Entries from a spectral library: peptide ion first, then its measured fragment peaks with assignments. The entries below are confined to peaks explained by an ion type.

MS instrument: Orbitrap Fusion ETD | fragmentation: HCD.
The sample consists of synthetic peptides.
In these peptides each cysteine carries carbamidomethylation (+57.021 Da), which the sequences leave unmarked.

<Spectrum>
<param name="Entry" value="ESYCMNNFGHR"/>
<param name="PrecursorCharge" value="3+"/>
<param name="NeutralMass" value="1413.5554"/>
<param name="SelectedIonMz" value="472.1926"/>
<mz>102.055 104.053 110.071 120.081 133.043 136.076 175.119 189.087 199.071 246.089 258.637 264.084 292.078 296.107 312.178 313.186 315.659 324.101 345.811 352.172 362.134 364.168 369.199 372.681 400.170 406.122 411.134 429.686 438.200 438.696 509.703 516.267 518.216 520.165 522.164 591.233 599.749 613.278 630.309 727.325 728.320 744.354 745.346 858.367 875.393 876.408 1035.423</mz>
<rel>0.08 0.12 0.10 0.23 0.26 1.00 0.22 0.06 0.12 0.04 0.04 0.11 0.05 0.02 0.10 0.05 0.05 0.09 0.02 0.02 0.05 0.09 0.50 0.13 0.02 0.05 0.02 0.11 0.22 0.08 0.26 0.28 0.34 0.03 0.05 0.02 0.10 0.02 0.21 0.11 0.02 0.40 0.12 0.05 0.19 0.06 0.02</rel>
<annotation>"a1" "Imm-M" "Imm-H" "Imm-F" "Imm-C(cam)" "Imm-Y" "y1" "a2" "b2-H2O" "MN internal" "y4(2+)" "CM-CO internal" "CM internal" "YC-CO internal" "y2" "y2 M+1" "y5(2+)" "YC internal" "y8(3+)" "y3-NH3" "b3-H2O" "y6-NH3(2+)" "y3" "y6(2+)" "y9(3+)" "CMN internal" "SYC internal" "y7-NH3(2+)" "y7(2+)" "y7(2+) M+1" "y8-NH3(2+)" "y4" "y8(2+)" "CMNN internal" "b4-H2O" "y9-NH3(2+)" "y9(2+)" "y5-NH3" "y5" "y6-NH3" "y6-NH3 M+1" "y6" "y6 M+1" "y7-NH3" "y7" "y7 M+1" "y8"</annotation>
</Spectrum>
Confidence: confident, 99%

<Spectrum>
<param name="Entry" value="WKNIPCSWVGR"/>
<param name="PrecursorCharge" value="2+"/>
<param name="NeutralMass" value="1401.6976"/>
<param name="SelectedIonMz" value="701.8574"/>
<mz>159.092 175.119 200.139 228.134 232.140 298.154 315.181 356.228 411.214 412.197 429.224 431.205 514.314 517.289 525.280 542.308 604.316 608.815 693.344 764.350 844.374 861.402 974.488 1071.502 1088.529 1216.625</mz>
<rel>0.12 0.03 0.02 0.02 0.02 0.26 0.14 0.03 0.02 0.04 0.16 0.02 0.06 0.02 0.04 0.09 0.02 0.10 0.03 0.03 0.02 1.00 0.14 0.03 0.50 0.02</rel>
<annotation>"Imm-W" "y1" "NI-CO internal" "NI internal" "y2" "b2-NH3" "b2" "KNI internal" "b3-H2O" "b3-NH3" "b3" "y7(2+)" "a4" "y4" "b4-NH3" "b4" "y5" "y10(2+)" "precursor-NH3(2+)" "y6" "y7-NH3" "y7" "y8" "y9-NH3" "y9" "y10"</annotation>
</Spectrum>
Confidence: confident, 99%

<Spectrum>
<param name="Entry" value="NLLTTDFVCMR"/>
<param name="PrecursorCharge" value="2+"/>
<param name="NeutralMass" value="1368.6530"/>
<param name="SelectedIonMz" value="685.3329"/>
<mz>120.081 175.119 187.143 199.179 200.139 211.107 215.139 227.175 228.134 306.156 313.223 323.207 324.190 341.217 424.256 442.265 449.163 466.190 525.299 562.763 565.256 619.310 676.330 712.325 827.352 928.400 1011.438 1012.426 1029.448 1124.519 1142.531</mz>
<rel>0.03 0.05 0.03 0.03 0.77 0.01 0.06 0.02 0.44 0.03 0.02 0.05 0.04 0.30 0.02 0.04 0.05 0.11 0.02 0.04 0.09 0.03 0.03 0.28 0.20 0.42 0.03 0.02 1.00 0.06 0.58</rel>
<annotation>"Imm-F" "y1" "LT-CO internal" "LL-CO internal" "a2" "b2-NH3" "LT internal" "LL internal" "b2" "y2" "a3" "b3-H2O" "b3-NH3" "b3" "b4-H2O" "b4" "y3-NH3" "y3" "b5-H2O" "y9-H2O(2+)" "y4" "y10-H2O(2+)" "precursor-H2O(2+)" "y5" "y6" "y7" "y8-H2O" "y8-NH3" "y8" "y9-H2O" "y9"</annotation>
</Spectrum>
Confidence: confident, 99%

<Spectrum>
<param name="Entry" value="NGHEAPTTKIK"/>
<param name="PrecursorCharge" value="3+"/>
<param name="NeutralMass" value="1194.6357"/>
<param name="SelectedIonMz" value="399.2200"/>
<mz>102.055 110.071 129.102 130.086 147.113 242.185 260.196 303.635 309.131 335.219 344.225 361.207 388.289 393.217 421.146 438.171 481.214 489.339 492.183 509.210 590.387 687.436</mz>
<rel>0.11 0.64 1.00 0.31 0.57 0.08 0.34 0.05 0.18 0.05 0.33 0.58 0.18 0.13 0.15 0.29 0.05 0.47 0.24 0.74 0.43 0.20</rel>
<annotation>"Imm-E" "Imm-H" "y1-H2O" "y1-NH3" "y1" "y2-H2O" "y2" "b6(2+)" "b3" "y6-H2O(2+)" "y6(2+)" "y10(3+)" "y3" "precursor-H2O(3+)" "b4-NH3" "b4" "a5" "y4" "b5-NH3" "b5" "y5" "y6"</annotation>
</Spectrum>
Confidence: confident, 99%

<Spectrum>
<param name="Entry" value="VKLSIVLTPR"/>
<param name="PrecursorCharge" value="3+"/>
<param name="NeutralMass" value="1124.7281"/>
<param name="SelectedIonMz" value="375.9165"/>
<mz>136.589 158.092 171.113 173.128 175.119 185.164 187.143 199.107 201.122 211.144 213.161 215.138 228.170 242.186 255.145 262.673 272.172 296.196 300.191 314.207 341.255 355.205 356.191 373.219 393.250 410.276 411.261 413.275 428.287 468.292 486.303 513.376 523.357 541.369 567.360 585.374 640.438 767.467</mz>
<rel>0.02 0.02 0.02 0.08 0.30 0.07 0.06 0.02 0.17 0.05 0.02 0.07 0.09 0.02 0.20 0.02 0.42 0.06 0.02 0.07 0.03 0.02 0.03 0.53 0.07 0.02 0.02 0.03 0.08 0.28 1.00 0.10 0.08 0.24 0.06 0.15 0.10 0.02</rel>
<annotation>"y2(2+)" "y1-NH3" "TP-CO internal" "LS-CO internal" "y1" "IV-CO internal" "LT-CO internal" "TP internal" "LS internal" "b2-NH3" "IV internal" "LT internal" "b2" "KL internal" "y2-NH3" "b5-NH3(2+)" "y2" "LSI-H2O internal" "y8(3+)" "LSI internal" "b3" "y3-H2O" "y3-NH3" "y3" "y7(2+)" "b4-H2O" "b4-NH3" "LSIV internal" "b4" "y4-H2O" "y4" "a5" "b5-H2O" "b5" "y5-H2O" "y5" "b6" "y7-H2O"</annotation>
</Spectrum>
Confidence: confident, 99%